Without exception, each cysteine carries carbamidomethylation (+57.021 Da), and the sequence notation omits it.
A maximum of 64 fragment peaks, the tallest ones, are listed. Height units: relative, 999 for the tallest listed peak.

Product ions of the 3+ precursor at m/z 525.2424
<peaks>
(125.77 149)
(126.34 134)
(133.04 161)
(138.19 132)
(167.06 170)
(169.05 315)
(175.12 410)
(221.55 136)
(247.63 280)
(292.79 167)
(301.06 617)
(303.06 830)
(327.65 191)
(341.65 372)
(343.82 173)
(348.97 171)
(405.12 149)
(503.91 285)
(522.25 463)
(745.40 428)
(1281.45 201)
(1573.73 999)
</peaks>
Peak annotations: 175.12: y1, 745.40: y6, 522.25: b6, 341.65: b7^2+, 503.91: prec-CH4SO^3+, 133.04: imm. C(cam)
First choice: GRGGGHCM(ox)TCPIVR
P(correct): 90%
Not ruled out: n/a
PTMs: oxidation on M8
Explained intensity: 31%
Cleavages seen: 4 of 13
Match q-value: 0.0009
Source protein: Arginine deiminase (arcA, P13981)
Position in protein: 400-413
Residues whose order the peaks leave open: G1-H6, T9-V13

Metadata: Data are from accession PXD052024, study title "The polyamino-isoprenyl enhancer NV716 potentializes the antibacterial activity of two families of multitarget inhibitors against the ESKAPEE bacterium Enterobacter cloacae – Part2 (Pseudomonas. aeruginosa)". Sample origin: Pseudomonas aeruginosa BWHPSA046. Target proteins of the cyclophostin/cyclipostin analog inhibitor probe CyC32yne were captured from a total lysate of Pseudomonas aeruginosa PAO1 by click-chemistry activity-based protein profiling. Probe-treated lysate was compared with a DMSO control lysate by label-free proteomics. Experimental condition: strain: PAO1; material: total cell lysate; extract: streptavidin enrichment of desthiobiotin-clicked proteins. Enzymatic digestion was performed using trypsin. Source instrument: Q Exactive Plus. The software merged each recognised isotope cluster into one peak at charge 1.